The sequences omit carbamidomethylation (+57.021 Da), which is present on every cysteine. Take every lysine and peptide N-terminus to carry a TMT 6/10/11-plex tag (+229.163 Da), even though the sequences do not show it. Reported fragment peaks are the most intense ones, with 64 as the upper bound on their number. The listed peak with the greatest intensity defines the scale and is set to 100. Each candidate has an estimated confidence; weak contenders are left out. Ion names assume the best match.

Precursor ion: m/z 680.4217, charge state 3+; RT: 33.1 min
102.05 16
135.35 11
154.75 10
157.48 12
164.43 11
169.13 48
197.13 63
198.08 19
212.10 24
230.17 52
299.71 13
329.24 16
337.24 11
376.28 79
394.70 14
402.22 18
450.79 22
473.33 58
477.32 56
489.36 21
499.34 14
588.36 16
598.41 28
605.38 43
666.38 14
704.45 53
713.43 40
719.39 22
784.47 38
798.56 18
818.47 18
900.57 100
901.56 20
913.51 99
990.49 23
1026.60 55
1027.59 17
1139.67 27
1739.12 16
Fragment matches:
102.05: immonium E
169.13: int(PV-CO)
197.13: int(PV)
230.17: cleaved tag
329.24: b1+
376.28: y1+
450.79: y6++
477.32: y2+
499.34: b3+
588.36: y3-NH3+
598.41: b4+
605.38: y3+
704.45: y4+
713.43: b5+
784.47: b6+
900.57: y6+
913.51: b7+
1026.60: b8+
1139.67: b9+
Interpretation: VLGVN[+0.9840]AELIPVVQTK (secure, 99%)
Formula: C88[13C]8H165N19[15N]2O26
Monoisotopic mass: 2038.2444 Da
Share of listed intensity explained: 70%
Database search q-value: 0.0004
From protein: C11orf54 homolog (C11orf54, A0A8V0Y7M7)
Residues: 105-119
Precursor neutral mass: 2038.243 Da

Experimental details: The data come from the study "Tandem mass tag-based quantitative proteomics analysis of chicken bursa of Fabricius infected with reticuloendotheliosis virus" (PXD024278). The sample analysed here came from Gallus gallus. The study examines how reticuloendotheliosis virus infection changes the proteome of the chicken bursa of Fabricius over time. Uninfected control chickens were compared with chickens 7, 14, 21 and 28 days after intraperitoneal infection, three chickens per group, using TMT labelling with all groups pooled in each multiplexed set. Bursa ground in liquid nitrogen, TCA/acetone precipitation, SDS lysis, trypsin digestion, TMT labelling and pooling, high-pH reversed-phase fractionation into 6 fractions; nanoLC (EASY-nLC 1000) Q Exactive Plus DDA. Conditions of this sample: strain: specific-pathogen-free chicken; material: bursa of Fabricius; fraction: 5. The peptides come from proteins digested with trypsin. Setup: Q Exactive Plus, HCD.